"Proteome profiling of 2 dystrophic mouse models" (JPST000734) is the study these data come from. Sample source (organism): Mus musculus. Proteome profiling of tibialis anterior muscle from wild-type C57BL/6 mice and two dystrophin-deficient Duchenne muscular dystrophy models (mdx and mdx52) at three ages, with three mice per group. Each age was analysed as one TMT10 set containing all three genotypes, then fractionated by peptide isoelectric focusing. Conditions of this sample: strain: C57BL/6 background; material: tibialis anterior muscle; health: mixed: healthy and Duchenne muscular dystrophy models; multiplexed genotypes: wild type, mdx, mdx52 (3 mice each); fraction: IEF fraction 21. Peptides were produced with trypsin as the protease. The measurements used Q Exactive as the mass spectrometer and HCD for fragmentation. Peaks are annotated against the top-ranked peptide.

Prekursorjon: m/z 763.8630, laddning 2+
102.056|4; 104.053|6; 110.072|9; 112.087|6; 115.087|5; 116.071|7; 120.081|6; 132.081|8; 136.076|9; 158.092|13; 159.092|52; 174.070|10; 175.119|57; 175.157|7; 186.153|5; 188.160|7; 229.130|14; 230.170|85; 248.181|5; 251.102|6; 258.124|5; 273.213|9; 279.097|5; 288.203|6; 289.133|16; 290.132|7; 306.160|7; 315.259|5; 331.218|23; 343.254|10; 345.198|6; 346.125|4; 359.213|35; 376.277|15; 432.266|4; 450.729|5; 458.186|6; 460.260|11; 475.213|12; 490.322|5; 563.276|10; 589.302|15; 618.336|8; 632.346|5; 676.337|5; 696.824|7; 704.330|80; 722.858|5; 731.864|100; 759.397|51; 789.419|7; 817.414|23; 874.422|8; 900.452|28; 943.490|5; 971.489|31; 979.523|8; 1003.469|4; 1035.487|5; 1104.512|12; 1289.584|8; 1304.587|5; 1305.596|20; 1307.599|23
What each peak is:
- y1, 175.119
- y2, 306.160
- y4, 563.276
- b1, 359.213
- b2, 460.260
- b3, 589.302
- b4, 704.330
- b5, 817.414
- b7, 1035.487
- y1-17, 158.092
- y2-17, 289.133
- y3-17, 475.213
- y6-64, 759.397
- y7-64, 874.422
- y8-64, 1003.469
- y9-64, 1104.512
- b6-64, 900.452
- b7-64, 971.489
- a1, 331.218
- a2, 432.266
- a4, 676.337
- a5, 789.419
- precursor-64^2, 731.864
- int. TED, 346.125
- immonium E, 102.056
- immonium M, 104.053
- immonium R-17, 112.087
- immonium W, 159.092
- cleaved tag, 230.170
Peptide candidates:
  [+229.1629]-ETEDLM[+15.9949]AWMR (99%)
Chemical formula: C62[13C]4H104N15[15N]O21S2
Monoisotopic mass: 1525.7108 Da
Precursor mass error: +0.4 ppm
From protein: Heat shock protein 75 kDa, mitochondrial (Trap1, Q9CQN1)
Order not shown by the fragments: none